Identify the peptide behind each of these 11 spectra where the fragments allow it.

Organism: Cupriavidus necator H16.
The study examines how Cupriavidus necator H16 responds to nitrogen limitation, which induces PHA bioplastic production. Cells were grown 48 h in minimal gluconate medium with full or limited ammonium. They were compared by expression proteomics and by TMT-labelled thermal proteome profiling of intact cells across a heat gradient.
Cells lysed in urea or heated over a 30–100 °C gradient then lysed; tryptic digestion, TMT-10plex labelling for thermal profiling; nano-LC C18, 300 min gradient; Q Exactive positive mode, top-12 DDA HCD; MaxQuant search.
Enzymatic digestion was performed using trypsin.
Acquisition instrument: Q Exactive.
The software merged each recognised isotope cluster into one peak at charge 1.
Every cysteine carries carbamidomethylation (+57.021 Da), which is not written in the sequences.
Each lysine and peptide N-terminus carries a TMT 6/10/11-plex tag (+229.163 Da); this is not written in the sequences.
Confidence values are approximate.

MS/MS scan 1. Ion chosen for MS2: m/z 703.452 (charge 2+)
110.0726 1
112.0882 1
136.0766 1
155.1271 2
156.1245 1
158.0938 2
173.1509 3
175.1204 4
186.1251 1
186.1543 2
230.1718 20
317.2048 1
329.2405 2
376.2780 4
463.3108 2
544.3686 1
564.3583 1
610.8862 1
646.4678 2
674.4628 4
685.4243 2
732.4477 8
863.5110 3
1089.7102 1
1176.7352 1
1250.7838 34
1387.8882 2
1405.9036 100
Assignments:
y1 +K	376.2780
y2 +S	463.3108
y3 +T	564.3583
y5 +PA	732.4477
y6 +K	1089.7102
b1 +S	317.2048
b2 +K	674.4628
a2	646.4678
p	1405.9036
cleaved tag	230.1718
Proposed sequence: SKPATSK
Probability: 0.90
Also possible: -
Modified residues: only the fixed ones; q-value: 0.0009; Protein's organism: Cupriavidus necator

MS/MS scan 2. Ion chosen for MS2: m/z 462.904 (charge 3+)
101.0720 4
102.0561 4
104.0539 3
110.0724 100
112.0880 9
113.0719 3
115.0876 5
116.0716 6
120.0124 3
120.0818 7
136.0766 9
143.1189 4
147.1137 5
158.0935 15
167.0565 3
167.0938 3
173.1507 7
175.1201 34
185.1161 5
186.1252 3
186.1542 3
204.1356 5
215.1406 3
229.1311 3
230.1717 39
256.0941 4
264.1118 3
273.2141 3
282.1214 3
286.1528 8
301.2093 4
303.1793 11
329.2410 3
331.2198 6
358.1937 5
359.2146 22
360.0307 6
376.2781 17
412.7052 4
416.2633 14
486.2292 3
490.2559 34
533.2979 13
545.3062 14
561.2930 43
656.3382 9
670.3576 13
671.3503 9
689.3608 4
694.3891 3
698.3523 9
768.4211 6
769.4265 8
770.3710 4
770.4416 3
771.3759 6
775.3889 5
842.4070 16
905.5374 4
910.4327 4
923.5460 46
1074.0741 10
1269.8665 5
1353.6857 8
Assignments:
y1 +R	175.1201
y3 +GA	303.1793
y4 +I	416.2633
y5 +E	545.3062
b1 +E	359.2146
b2 +M	490.2559
b3 +A	561.2930
b5 +H(+15.99)Q	842.4070
b6++ +E	486.2292
y1-NH3	158.0935
y2-NH3	229.1311
y3-NH3	286.1528
y6-NH3	656.3382
b5-H2O++	412.7052
a1	331.2198
a3	533.2979
H(+15.99)Q internal	282.1214
Imm-Q	101.0720
Imm-E	102.0561
Imm-M	104.0539
Imm-H	110.0724
Imm-R-NH3	112.0880
cleaved tag	230.1717
Proposed sequence: EMAH(+15.99)QEIGAR
Probability: 0.95
Also possible: -
Modified residues: oxidation on H4; Protein's organism: Cupriavidus necator

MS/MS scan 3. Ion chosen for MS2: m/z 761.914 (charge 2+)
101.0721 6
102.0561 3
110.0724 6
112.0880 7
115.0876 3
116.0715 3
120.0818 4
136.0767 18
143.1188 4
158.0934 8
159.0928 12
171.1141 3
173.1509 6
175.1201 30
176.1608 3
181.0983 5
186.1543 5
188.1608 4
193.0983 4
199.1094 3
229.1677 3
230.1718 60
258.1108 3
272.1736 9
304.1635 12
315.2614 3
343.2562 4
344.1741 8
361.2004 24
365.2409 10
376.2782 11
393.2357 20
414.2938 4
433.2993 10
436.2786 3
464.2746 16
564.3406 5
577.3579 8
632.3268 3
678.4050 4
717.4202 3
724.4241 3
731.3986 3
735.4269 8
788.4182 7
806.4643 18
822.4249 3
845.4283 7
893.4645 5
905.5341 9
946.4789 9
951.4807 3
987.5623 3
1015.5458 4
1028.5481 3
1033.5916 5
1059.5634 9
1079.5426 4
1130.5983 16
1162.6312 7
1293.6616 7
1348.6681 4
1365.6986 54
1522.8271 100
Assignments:
y1 +R	175.1201
y2 +W	361.2004
y7	845.4283
y8 +T	946.4789
y9 +L	1059.5634
y10 +A	1130.5983
b1 +Y	393.2357
b2 +A	464.2746
b3 +L	577.3579
b4 +T	678.4050
b5 +G	735.4269
b6 +A	806.4643
b7 +V	905.5341
b8 +Q	1033.5916
b9 +E	1162.6312
y1-NH3	158.0934
y2-NH3	344.1741
b5-H2O	717.4202
a1	365.2409
a2	436.2786
p	1522.8271
Imm-Q	101.0721
Imm-E	102.0561
Imm-R-NH3	112.0880
Imm-Y	136.0767
Imm-W	159.0928
cleaved tag	230.1718
Proposed sequence: YALTGAVQEWR
Probability: 0.99
Also possible: -
Modified residues: only the fixed ones; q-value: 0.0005

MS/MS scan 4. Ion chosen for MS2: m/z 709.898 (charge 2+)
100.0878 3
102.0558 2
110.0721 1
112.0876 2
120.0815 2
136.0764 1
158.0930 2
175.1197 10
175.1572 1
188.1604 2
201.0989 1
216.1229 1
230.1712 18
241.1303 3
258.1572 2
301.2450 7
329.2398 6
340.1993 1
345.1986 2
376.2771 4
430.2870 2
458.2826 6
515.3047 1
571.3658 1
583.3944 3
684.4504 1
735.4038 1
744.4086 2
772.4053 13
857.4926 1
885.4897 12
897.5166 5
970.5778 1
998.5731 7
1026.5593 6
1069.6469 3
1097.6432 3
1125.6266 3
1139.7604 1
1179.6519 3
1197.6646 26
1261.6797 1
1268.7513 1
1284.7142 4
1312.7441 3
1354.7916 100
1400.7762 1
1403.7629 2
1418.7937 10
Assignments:
y1 +R	175.1197
b1 +V	329.2398
b2 +E	458.2826
b3 +G	515.3047
b5 +QE	772.4053
b6 +L	885.4897
b7 +L	998.5731
b8 +V	1097.6432
y1-NH3	158.0930
y2-CH4SO	258.1572
y5-CH4SO	583.3944
y8-CH4SO	897.5166
y9-CH4SO	1026.5593
a1	301.2450
a2	430.2870
a5	744.4086
a6	857.4926
a7	970.5778
a8	1069.6469
p	1418.7937
Imm-E	102.0558
Imm-R-NH3	112.0876
cleaved tag	230.1712
Proposed sequence: VEGQELLVM(+15.99)R
Probability: 0.99
Also possible: -
Modified residues: oxidation on M9; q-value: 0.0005; Protein's organism: Cupriavidus necator

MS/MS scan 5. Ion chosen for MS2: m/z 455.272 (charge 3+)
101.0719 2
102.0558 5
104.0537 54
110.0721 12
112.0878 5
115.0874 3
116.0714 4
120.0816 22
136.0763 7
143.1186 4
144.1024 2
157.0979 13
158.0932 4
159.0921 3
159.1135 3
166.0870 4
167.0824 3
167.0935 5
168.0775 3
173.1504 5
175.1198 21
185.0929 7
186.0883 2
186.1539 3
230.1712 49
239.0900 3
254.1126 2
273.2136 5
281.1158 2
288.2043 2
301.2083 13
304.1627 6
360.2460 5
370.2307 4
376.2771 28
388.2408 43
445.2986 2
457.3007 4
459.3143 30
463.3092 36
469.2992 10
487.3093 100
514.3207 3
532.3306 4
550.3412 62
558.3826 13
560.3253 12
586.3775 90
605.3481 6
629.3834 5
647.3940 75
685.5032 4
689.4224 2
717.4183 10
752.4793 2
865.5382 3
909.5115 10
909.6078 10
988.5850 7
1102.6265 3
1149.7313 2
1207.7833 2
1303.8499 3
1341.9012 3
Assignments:
y1 +K	376.2771
y2 +S	463.3092
y3 +S	550.3412
y4 +P	647.3940
b1 +A	301.2083
b2 +S	388.2408
b3 +V	487.3093
b4 +V	586.3775
b5 +M	717.4183
y2-H2O	445.2986
y3-H2O	532.3306
y4-H2O	629.3834
b2-H2O	370.2307
b3-H2O	469.2992
a1	273.2136
a2	360.2460
a3	459.3143
a4	558.3826
a5	689.4224
PS-CO internal	157.0979
PS-H2O internal	167.0824
PS internal	185.0929
Imm-M	104.0537
cleaved tag	230.1712
Proposed sequence: ASVVMPSSK
Probability: 0.99
Also possible: -
Modified residues: only the fixed ones; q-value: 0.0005; Protein's organism: Cupriavidus necator

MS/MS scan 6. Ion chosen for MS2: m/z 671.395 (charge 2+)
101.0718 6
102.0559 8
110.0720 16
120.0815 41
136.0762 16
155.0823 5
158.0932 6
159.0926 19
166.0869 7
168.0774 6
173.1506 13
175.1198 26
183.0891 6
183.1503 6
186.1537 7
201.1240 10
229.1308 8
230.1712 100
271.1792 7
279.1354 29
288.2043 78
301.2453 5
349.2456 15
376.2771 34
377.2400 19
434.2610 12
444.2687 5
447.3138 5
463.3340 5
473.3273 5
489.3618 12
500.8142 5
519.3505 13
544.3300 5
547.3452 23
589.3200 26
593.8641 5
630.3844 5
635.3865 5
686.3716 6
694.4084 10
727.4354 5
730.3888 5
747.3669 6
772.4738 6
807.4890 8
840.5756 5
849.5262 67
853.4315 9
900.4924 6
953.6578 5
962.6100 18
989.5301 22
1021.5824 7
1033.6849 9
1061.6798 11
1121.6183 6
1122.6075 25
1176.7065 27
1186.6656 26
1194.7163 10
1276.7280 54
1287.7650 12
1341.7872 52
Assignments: nothing assigned
Proposed sequence: unassigned

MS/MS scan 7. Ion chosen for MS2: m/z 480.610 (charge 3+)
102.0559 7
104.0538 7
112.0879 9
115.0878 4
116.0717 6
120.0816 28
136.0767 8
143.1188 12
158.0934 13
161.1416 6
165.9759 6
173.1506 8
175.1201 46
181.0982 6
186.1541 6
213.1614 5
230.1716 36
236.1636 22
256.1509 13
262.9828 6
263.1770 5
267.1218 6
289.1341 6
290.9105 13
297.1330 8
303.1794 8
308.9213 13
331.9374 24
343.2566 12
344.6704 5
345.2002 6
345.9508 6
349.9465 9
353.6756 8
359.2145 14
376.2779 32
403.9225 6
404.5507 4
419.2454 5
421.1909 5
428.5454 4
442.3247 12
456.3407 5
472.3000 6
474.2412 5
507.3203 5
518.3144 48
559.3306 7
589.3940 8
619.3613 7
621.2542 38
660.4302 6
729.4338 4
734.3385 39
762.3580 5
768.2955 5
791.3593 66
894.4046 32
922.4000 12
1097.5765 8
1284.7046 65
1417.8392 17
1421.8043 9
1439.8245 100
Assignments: nothing assigned
Proposed sequence: none found

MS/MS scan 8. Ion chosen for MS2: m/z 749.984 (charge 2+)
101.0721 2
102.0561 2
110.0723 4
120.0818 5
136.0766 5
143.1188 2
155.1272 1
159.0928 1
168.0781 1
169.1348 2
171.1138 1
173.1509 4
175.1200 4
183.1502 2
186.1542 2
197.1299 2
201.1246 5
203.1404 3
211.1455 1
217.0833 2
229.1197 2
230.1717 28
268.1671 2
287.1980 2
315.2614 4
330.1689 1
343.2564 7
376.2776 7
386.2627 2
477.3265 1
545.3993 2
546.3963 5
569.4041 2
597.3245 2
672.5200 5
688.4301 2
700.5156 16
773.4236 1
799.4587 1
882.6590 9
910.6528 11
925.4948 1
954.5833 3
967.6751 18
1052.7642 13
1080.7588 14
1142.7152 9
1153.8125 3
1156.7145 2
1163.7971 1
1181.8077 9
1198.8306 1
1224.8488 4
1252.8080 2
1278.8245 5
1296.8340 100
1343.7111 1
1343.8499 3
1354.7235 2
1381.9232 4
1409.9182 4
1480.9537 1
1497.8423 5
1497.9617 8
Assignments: nothing assigned
Proposed sequence: not identified

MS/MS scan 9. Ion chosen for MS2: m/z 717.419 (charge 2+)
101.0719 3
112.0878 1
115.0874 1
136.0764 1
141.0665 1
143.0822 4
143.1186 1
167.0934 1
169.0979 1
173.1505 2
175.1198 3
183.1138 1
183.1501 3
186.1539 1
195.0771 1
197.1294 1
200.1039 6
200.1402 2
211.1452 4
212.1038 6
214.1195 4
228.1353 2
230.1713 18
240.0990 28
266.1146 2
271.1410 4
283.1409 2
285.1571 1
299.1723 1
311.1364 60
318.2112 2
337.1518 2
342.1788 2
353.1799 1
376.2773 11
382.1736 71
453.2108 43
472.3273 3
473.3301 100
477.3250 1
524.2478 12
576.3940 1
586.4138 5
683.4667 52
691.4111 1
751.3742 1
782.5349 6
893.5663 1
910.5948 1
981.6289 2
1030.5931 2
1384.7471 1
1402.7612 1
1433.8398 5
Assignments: nothing assigned
Proposed sequence: unidentified

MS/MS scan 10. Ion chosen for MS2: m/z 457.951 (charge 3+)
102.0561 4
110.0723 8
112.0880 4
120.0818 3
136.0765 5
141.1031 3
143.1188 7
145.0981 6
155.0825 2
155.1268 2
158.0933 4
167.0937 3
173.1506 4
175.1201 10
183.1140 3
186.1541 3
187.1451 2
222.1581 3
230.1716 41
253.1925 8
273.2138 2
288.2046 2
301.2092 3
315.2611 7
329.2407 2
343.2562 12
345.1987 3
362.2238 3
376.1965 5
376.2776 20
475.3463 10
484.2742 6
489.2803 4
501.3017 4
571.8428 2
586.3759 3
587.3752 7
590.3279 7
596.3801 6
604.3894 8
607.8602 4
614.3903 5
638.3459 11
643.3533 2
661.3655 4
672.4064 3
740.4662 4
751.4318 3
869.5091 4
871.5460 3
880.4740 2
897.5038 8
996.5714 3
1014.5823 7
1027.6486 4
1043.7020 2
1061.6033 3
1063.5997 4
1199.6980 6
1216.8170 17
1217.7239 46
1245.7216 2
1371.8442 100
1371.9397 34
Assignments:
y1 +K	376.2776
y2 +V	475.3463
y3 +E	604.3894
y6 +PGI	871.5460
y7 +R	1027.6486
b1 +D	345.1987
b2 +R	501.3017
b6	897.5038
b7 +V	996.5714
y3-H2O	586.3759
b2-NH3	484.2742
b4-NH3	638.3459
b5-NH3	751.4318
b6-NH3	880.4740
a6	869.5091
p	1371.8442
Imm-E	102.0561
Imm-R-NH3	112.0880
cleaved tag	230.1716
Proposed sequence: DRPGIEVK
Probability: 0.85
Also possible: -
Modified residues: only the fixed ones; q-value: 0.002; Protein's organism: Cupriavidus necator

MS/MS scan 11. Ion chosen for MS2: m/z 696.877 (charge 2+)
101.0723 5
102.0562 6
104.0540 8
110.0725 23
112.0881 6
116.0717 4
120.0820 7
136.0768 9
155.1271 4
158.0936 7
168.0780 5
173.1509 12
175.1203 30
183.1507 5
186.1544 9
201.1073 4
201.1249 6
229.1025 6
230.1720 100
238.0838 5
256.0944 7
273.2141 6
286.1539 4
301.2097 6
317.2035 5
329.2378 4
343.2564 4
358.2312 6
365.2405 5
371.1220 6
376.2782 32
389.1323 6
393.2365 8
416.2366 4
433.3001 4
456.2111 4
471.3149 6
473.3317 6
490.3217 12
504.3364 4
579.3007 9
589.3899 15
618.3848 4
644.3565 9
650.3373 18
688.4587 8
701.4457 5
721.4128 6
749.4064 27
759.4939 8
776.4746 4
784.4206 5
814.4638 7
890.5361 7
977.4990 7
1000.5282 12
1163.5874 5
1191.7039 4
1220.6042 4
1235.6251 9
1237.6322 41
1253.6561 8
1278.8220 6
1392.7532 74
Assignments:
y1 +R	175.1203
y5	644.3565
y7 +AV	814.4638
y9 +GE	1000.5282
b1 +Y	393.2365
b3 +GE	579.3007
b4 +A	650.3373
b5 +V	749.4064
b7 +PM	977.4990
y1-NH3	158.0936
y2-NH3	286.1539
a1	365.2405
a5	721.4128
p	1392.7532
Imm-Q	101.0723
Imm-E	102.0562
Imm-M	104.0540
Imm-R-NH3	112.0881
Imm-Y	136.0768
cleaved tag	230.1720
Proposed sequence: YGEAVPMLQR
Probability: 0.80
Also possible: -